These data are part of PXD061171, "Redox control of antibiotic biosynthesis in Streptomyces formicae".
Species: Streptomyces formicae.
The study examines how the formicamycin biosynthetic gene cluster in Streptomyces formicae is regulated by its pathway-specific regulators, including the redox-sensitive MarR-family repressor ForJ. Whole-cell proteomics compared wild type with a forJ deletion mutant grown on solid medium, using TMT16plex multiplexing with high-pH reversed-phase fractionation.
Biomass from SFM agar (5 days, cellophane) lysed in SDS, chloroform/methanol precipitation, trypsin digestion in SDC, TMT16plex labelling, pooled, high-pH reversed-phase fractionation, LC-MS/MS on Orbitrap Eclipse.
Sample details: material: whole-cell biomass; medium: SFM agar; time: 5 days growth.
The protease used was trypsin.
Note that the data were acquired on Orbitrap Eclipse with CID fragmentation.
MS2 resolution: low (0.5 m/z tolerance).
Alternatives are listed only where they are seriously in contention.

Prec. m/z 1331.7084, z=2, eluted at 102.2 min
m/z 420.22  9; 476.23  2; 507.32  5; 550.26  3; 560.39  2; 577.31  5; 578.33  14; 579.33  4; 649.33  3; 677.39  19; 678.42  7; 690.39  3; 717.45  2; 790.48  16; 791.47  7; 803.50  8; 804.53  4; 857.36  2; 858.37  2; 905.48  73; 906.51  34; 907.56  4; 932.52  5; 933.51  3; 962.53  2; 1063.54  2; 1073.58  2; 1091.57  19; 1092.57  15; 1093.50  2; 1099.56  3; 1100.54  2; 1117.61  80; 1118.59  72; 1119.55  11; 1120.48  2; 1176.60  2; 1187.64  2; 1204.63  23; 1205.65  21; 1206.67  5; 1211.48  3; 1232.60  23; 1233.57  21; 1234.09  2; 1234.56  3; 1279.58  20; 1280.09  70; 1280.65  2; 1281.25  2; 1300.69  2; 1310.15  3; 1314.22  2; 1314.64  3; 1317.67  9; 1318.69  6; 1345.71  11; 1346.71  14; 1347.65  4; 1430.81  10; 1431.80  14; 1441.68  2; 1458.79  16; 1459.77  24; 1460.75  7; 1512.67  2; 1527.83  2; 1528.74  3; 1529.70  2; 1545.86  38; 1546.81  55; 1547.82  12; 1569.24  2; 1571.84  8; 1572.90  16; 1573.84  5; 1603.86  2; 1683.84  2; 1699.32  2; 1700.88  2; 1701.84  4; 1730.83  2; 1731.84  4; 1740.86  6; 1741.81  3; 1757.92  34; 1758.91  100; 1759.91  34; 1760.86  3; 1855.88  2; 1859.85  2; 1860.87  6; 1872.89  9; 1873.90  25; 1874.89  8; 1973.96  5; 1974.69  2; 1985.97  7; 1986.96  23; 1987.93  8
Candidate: (+304.21)-DSAVIDGEILLDGQELLTATER (99%)
Elemental formula: C108[13C]7H193N27[15N]2O42 | Monoisotopic mass: 2661.4033 Da | Cleavages seen: 17 of 21 | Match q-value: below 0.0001 | Organism: Streptomyces formicae | Stretches of unproven order: G13-Q14, A19-R22
Labelled peaks: b1 420.22 | y4 476.23 | b2 507.32 | a3 550.26 | y5 577.31 | b3 578.33 | b3 M+1 579.33 | a4 649.33 | b4 677.39 | b4 M+1 678.42 | y6 690.39 | b5 790.48 | b5 M+1 791.47 | y7 803.50 | y7 M+1 804.53 | b6 905.48 | b6 M+1 906.51 | y8 932.52 | y8 M+1 933.51 | b7 962.53 | b8-H2O 1073.58 | b8 1091.57 | b8 M+1 1092.57 | y10-H2O 1099.56 | y10 1117.61 | b9 1204.63 | b9 M+1 1205.65 | y11 1232.60 | y11 M+1 1233.57 | b10-NH3 1300.69 | b10 1317.67 | b10 M+1 1318.69 | y12 1345.71 | b11 1430.81 | y13-NH3 1441.68 | y13 1458.79 | b12-H2O 1527.83 | b12 1545.86 | y14 1571.84 | b14 1730.83 | y16-NH3 1740.86 | y16-NH3 M+1 1741.81 | y16 1757.92 | y17-NH3 1855.88 | b15 1859.85 | y17 1872.89 | y18 1985.97